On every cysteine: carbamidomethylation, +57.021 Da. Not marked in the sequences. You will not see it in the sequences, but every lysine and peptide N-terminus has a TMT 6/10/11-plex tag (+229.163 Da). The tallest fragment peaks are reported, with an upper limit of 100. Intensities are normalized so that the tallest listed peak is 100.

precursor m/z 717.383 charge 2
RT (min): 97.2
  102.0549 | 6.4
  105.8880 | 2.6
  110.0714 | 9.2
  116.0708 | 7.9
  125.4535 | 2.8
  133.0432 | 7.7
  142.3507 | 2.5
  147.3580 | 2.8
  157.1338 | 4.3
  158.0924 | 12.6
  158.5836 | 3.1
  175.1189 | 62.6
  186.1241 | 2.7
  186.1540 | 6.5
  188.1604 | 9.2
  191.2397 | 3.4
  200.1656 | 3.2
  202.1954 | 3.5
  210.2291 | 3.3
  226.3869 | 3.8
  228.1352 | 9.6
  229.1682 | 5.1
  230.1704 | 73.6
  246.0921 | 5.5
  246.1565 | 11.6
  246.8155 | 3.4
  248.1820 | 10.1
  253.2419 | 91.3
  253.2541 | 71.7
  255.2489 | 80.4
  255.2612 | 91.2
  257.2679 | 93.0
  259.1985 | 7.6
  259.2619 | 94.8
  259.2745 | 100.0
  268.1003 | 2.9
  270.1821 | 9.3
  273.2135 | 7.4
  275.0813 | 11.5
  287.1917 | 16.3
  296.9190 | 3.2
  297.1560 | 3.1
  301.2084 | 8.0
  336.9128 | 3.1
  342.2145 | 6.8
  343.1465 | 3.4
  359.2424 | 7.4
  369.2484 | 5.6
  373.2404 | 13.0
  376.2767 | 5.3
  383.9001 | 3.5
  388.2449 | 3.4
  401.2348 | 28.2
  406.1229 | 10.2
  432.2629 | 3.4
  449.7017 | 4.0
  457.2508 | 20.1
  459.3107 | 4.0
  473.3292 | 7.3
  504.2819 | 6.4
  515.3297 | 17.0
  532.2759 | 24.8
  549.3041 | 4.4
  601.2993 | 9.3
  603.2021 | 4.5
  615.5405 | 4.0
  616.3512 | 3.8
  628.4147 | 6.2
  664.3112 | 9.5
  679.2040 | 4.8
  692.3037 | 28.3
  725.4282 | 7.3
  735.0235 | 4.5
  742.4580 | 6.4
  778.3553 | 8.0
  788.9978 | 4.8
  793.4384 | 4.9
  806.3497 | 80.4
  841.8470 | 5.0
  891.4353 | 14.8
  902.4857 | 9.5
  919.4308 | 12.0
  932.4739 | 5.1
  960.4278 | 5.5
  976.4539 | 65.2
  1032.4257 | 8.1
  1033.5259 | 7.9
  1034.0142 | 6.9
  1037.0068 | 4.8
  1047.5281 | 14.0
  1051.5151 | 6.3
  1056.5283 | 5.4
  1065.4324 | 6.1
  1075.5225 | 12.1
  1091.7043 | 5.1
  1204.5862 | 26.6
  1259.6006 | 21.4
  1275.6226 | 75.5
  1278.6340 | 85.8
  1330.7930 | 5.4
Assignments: 175.1189 -> y1, 246.1565 -> y2, 359.2424 -> y3, 515.3297 -> y5, 628.4147 -> y6, 742.4580 -> y7, 902.4857 -> y8, 1033.5259 -> y9, 287.1917 -> b1, 401.2348 -> b2, 532.2759 -> b3, 692.3037 -> b4, 806.3497 -> b5, 919.4308 -> b6, 976.4539 -> b7, 1075.5225 -> b8, 158.0924 -> y1-17, 342.2145 -> y3-17, 725.4282 -> y7-17, 259.1985 -> a1, 373.2404 -> a2, 504.2819 -> a3, 664.3112 -> a4, 778.3553 -> a5, 891.4353 -> a6, 1047.5281 -> a8, 270.1821 -> int. IGV, 406.1229 -> int. NMC, 133.0432 -> imm C(cam), 230.1704 -> intact tag
Candidate: GNMCNIGVIAR
Probability: 99%
Modifications: only the fixed ones | Theoretical neutral mass: 1432.7482 Da | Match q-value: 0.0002 | From protein: Terpene utilization protein AtuA (MGAL_10B037322, A0A8B6C4B4) | Location: 307-317 | Organism: Mytilus galloprovincialis | Order not fixed by the main ion series: none

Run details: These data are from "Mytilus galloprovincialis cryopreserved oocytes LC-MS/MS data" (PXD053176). Biological source: Mytilus galloprovincialis. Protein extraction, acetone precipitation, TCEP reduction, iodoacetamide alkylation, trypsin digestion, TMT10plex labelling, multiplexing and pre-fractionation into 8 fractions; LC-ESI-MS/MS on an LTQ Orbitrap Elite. The peptides result from digestion with trypsin. The measurements were made on LTQ Orbitrap Elite.